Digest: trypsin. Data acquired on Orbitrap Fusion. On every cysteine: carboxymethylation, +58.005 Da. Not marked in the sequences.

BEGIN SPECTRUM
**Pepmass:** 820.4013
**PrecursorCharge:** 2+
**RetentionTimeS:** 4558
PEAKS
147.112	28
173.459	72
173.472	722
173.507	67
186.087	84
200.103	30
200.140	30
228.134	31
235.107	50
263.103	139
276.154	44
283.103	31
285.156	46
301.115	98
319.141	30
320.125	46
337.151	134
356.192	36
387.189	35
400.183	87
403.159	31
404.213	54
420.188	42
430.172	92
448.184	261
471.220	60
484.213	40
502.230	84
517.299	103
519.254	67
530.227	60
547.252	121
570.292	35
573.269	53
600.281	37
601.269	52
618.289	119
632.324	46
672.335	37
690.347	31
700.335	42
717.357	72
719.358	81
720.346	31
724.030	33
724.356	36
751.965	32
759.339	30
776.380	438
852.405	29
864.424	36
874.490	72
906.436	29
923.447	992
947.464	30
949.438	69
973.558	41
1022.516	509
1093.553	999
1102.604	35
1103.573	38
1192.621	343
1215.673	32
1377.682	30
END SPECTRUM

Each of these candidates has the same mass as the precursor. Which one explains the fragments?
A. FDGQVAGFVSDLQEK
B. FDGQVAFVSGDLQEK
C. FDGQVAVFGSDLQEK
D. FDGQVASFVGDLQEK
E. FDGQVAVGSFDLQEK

Answer: C (FDGQVAVFGSDLQEK). The counts of b and y ions that match are 15 for A, 16 for B, 18 for C, 15 for D and 16 for E.

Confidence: very high
Matched peaks:
y1 147.112
internal-GQ 186.087
internal-QV-CO 200.140
internal-QV 228.134
a2 235.107
b2 263.103
y2 276.154
internal-GQV 285.156
internal-DGQ 301.115
b3 320.125
internal-GQVA 356.192
y3-NH3 387.189
internal-DGQV 400.183
y3 404.213
a4 420.188
b4-H2O 430.172
b4 448.184
y4 517.299
a5 519.254
b5-NH3 530.227
b5 547.252
b6-H2O 600.281
b6 618.289
y5 632.324
b7-NH3 700.335
b7 717.357
y6 719.358
y7 776.380
b8 864.424
y8 923.447
y9 1022.516
y10 1093.553
y11 1192.621